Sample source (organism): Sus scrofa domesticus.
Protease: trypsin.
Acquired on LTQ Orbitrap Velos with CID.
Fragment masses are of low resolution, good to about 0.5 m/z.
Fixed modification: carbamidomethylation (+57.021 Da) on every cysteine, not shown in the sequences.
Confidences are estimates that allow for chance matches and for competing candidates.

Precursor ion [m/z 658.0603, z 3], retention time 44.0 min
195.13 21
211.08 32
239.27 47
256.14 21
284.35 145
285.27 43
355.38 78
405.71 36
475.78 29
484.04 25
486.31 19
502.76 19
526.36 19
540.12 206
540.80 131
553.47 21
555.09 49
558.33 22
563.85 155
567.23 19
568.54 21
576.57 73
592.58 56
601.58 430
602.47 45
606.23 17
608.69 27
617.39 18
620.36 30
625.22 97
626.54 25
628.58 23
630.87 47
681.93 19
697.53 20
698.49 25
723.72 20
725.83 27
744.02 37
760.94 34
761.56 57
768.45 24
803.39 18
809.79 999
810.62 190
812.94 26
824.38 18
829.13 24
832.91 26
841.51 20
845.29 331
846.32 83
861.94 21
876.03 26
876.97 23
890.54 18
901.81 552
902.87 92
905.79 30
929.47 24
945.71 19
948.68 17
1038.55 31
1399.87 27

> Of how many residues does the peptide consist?
19 residues in total.

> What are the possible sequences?
AVIAPSALVGKRPPEPTIR, probability 99%

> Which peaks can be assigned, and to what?
284.35 b3 | 355.38 b4 | 540.12 y15^3+ | 563.85 y16^3+ | 592.58 b7-H2O | 601.58 y17^3+ | 625.22 y11^2+ | 723.72 b8 | 744.02 b15^2+ | 809.79 y15^2+ or y7 | 845.29 y16^2+ | 901.81 y17^2+